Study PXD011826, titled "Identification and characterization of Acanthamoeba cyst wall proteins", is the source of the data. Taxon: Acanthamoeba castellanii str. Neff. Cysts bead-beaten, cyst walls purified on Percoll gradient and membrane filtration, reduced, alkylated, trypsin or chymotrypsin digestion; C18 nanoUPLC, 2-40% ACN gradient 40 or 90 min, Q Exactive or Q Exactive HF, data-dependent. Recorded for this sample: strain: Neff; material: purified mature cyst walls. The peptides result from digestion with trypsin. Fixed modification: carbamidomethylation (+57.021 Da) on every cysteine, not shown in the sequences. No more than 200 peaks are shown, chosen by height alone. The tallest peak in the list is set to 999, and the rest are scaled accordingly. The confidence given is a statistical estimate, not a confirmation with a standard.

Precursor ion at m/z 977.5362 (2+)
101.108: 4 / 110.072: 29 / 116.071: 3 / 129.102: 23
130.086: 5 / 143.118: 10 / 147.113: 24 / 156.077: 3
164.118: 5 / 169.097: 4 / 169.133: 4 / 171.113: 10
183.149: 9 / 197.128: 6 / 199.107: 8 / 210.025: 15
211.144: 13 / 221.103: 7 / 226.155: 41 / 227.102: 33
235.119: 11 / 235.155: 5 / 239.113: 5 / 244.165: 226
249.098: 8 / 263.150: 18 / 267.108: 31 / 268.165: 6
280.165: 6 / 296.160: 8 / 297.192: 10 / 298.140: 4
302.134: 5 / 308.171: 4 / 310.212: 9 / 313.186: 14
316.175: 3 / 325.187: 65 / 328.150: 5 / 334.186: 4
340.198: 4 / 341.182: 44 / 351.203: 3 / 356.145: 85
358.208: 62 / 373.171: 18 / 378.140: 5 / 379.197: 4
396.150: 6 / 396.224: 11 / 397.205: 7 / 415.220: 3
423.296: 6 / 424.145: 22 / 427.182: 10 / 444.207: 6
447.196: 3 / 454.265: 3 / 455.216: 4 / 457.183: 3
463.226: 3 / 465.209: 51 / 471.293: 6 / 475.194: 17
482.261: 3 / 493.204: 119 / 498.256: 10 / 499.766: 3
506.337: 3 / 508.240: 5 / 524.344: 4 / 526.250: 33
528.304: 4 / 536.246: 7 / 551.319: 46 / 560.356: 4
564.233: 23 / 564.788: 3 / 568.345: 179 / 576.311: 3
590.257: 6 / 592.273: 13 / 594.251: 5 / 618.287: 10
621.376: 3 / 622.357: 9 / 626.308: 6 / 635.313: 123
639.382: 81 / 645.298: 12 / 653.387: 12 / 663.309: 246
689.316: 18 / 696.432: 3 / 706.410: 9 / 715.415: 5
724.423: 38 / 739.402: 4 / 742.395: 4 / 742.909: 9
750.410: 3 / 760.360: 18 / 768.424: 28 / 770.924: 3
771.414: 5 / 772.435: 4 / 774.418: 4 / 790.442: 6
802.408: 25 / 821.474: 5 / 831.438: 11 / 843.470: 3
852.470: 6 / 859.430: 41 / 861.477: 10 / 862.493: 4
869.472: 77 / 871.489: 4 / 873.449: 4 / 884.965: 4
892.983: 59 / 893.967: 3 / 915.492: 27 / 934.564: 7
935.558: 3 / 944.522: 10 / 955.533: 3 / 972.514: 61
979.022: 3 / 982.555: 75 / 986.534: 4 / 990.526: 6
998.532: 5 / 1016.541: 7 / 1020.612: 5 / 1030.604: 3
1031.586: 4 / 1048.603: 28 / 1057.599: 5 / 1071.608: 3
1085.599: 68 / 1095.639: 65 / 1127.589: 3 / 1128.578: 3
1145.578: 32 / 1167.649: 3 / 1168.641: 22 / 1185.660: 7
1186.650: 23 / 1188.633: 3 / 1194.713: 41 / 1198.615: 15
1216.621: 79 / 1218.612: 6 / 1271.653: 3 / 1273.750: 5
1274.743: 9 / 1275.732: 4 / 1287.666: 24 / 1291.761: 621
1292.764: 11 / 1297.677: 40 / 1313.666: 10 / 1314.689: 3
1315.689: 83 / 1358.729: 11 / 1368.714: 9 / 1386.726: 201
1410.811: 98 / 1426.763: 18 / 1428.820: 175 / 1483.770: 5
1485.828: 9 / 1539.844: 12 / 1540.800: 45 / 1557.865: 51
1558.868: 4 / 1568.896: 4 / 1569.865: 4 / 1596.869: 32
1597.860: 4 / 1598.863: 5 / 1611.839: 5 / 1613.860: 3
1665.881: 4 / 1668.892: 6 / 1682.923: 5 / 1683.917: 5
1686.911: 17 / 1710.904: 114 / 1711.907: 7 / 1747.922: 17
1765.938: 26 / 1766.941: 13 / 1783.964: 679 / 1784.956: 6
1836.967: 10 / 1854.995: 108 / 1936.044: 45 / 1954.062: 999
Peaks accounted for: y1 (147.113); y2 (244.165); y3 (358.208); y4 (471.293); y5 (568.345); y6 (639.382); y7 (768.424); y8 (869.472); y9 (982.555); y10 (1095.639); y11 (1194.713); y12 (1291.761); y13 (1428.820); y14 (1557.865); y15 (1686.911); y16 (1783.964); y17 (1854.995); b2 (171.113); b3 (268.165); b4 (397.205); b5 (526.250); b6 (663.309); b7 (760.360); b8 (859.430); b9 (972.514); b10 (1085.599); b11 (1186.650); b12 (1315.689); b13 (1386.726); b14 (1483.770); b14^2 (742.395); b15 (1596.869); b16 (1710.904); y1-H2O (129.102); y1-NH3 (130.086); y2-H2O (226.155); y3-H2O (340.198); y3-NH3 (341.182); y4-NH3 (454.265); y5-NH3 (551.319); y6-NH3 (622.357); y7-H2O (750.410); y12-H2O (1273.750); y12-NH3 (1274.743); y13-H2O (1410.811); y14-H2O (1539.844); y14-NH3^2 (770.924); y15-H2O (1668.892); y16-H2O (1765.938); b4-H2O (379.197); b5-H2O (508.240); b6-H2O (645.298); b11-H2O (1168.641); b12-H2O (1297.677); b13-H2O (1368.714); a2 (143.118); a5 (498.256); a6 (635.313); a8 (831.438); a9 (944.522); a10 (1057.599); a13 (1358.729); precursor (1954.062); internal-AP (169.097); internal-PV-CO (169.133); internal-PL-CO (183.149); internal-PV (197.128); internal-PE-CO (199.107); internal-PL (211.144); internal-PE (227.102); internal-HP (235.119); internal-EH-CO (239.113); internal-EH-H2O (249.098); internal-EH (267.108); internal-APE (298.140); internal-TEA (302.134); internal-PVL (310.212); internal-PLN (325.187); internal-HPV (334.186); internal-PEE (356.145); internal-EEH-H2O (378.140); internal-EEH (396.150); internal-APLN (396.224); internal-LTEA (415.220); internal-PVLL (423.296); internal-APEE (427.182); internal-EHPV (463.226); internal-PEEH (493.204); internal-PVLLT (524.344); internal-PEEHP (590.257); internal-PVLLTE (653.387); immonium K (101.108); immonium H (110.072); y12+i (1292.764); y14+i (1558.868); b15+i (1597.860); b15+2i (1598.863); b16+i (1711.907); y16-H2O+i (1766.941); y16+i (1784.956)
Best candidate: VAPEEHPVLLTEAPLNPK
How sure: likely
Close rivals: VAPEEHPVILTEAPLNPK (long shot)
Leucine and isoleucine cannot be told apart here.